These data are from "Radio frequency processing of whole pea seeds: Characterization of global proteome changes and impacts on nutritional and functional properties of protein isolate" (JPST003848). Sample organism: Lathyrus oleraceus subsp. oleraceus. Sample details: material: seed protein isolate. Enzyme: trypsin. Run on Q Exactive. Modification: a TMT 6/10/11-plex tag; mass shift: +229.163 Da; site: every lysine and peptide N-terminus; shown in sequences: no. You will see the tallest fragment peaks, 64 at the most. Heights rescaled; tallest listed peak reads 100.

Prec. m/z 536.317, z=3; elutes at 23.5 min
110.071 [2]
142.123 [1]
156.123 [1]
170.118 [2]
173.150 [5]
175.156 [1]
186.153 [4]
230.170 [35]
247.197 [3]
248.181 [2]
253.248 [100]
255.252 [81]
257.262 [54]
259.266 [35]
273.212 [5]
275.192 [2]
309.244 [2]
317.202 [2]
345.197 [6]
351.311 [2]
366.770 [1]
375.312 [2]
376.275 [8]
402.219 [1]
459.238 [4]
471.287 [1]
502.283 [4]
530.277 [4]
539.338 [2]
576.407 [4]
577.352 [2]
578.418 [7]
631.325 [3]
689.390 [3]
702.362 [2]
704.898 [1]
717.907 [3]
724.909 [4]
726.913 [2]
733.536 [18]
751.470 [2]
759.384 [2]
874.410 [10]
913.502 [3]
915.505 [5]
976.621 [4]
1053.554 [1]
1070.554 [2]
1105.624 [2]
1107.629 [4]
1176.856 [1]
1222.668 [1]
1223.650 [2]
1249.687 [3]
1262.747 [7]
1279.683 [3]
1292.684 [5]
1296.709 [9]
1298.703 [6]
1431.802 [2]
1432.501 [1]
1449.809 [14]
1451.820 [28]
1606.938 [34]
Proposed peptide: DGGATAGDKK (90%)
Mods: only the fixed ones | Chemical formula: C60[13C]12H122N15[15N]3O22 | Calculated mass: 1605.9295 Da | Matched intensity: 25% | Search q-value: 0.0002 | Protein match: Histone H2B (KIW84_076102, A0A9D4VVF3) | Position in protein: 81-90 | Residues the ladder does not order: none
Peak annotations:
* 230.170 = cleaved tag
* 317.202 = a1
* 345.197 = b1
* 376.275 = y1
* 402.219 = b2
* 459.238 = b3
* 502.283 = a4
* 530.277 = b4
* 539.338 = y6++
* 631.325 = b5
* 702.362 = b6
* 733.536 = y2
* 759.384 = b7
* 874.410 = b8
* 976.621 = y5
* 1262.747 = y9
* 1606.938 = prec